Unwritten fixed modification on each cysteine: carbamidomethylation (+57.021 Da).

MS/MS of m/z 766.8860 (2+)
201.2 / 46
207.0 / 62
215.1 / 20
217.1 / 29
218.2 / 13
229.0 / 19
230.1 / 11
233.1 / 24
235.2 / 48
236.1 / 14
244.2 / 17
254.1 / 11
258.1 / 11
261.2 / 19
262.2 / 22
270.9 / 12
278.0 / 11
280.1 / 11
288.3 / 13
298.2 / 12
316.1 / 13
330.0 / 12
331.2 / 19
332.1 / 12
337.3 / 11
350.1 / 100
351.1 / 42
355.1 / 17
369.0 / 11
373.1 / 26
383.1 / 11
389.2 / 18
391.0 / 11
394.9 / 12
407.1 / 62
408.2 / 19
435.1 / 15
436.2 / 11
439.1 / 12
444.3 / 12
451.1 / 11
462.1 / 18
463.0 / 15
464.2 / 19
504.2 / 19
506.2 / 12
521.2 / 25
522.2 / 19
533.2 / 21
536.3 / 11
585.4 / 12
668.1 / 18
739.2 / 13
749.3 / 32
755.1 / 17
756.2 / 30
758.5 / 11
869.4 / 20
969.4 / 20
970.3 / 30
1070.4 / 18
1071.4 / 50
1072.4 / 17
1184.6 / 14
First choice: YADITTLSFNPYK
Estimated confidence: 99%
Mods: none
Error: +1.0 ppm
From protein: 3-oxo-glucose-6-phosphate:glutamate aminotransferase (ntdA, O07566)
Organism: Bacillus subtilis
Precursor neutral mass: 1531.757 Da
Stretches of unproven order: Y1-A2, T6-L7, P11-K13
Peak annotations:
201.2 / 46 (?)
207.0 / 62 (a2)
215.1 / 20 (?)
217.1 / 29 (?)
218.2 / 13 (?)
229.0 / 19 (?)
230.1 / 11 (?)
233.1 / 24 (?)
235.2 / 48 (b2)
236.1 / 14 (?)
244.2 / 17 (?)
254.1 / 11 (?)
258.1 / 11 (?)
261.2 / 19 (?)
262.2 / 22 (?)
270.9 / 12 (?)
278.0 / 11 (?)
280.1 / 11 (?)
288.3 / 13 (?)
298.2 / 12 (?)
316.1 / 13 (?)
330.0 / 12 (?)
331.2 / 19 (?)
332.1 / 12 (?)
337.3 / 11 (?)
350.1 / 100 (b3)
351.1 / 42 (?)
355.1 / 17 (?)
369.0 / 11 (?)
373.1 / 26 (?)
383.1 / 11 (?)
389.2 / 18 (y3-H2O)
391.0 / 11 (?)
394.9 / 12 (?)
407.1 / 62 (y3)
408.2 / 19 (y3 isotope)
435.1 / 15 (a4)
436.2 / 11 (?)
439.1 / 12 (?)
444.3 / 12 (?)
451.1 / 11 (?)
462.1 / 18 (?)
463.0 / 15 (?)
464.2 / 19 (?)
504.2 / 19 (y4-NH3)
506.2 / 12 (?)
521.2 / 25 (y4)
522.2 / 19 (?)
533.2 / 21 (?)
536.3 / 11 (?)
585.4 / 12 (?)
668.1 / 18 (y5)
739.2 / 13 (?)
749.3 / 32 (?)
755.1 / 17 (y6)
756.2 / 30 (?)
758.5 / 11 (?)
869.4 / 20 (?)
969.4 / 20 (y8)
970.3 / 30 (?)
1070.4 / 18 (y9)
1071.4 / 50 (?)
1072.4 / 17 (?)
1184.6 / 14 (?)

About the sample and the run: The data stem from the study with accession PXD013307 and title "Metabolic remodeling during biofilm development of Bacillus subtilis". Organism: Bacillus subtilis subsp. subtilis NCIB 3610 = ATCC 6051 = DSM 10. Sample conditions: strain: NCIB 3610; material: pellicle biofilm cells; time: 28 h. Digest: trypsin. Precursor fragmentation: HCD. Fragment m/z values are accurate only to about 0.5.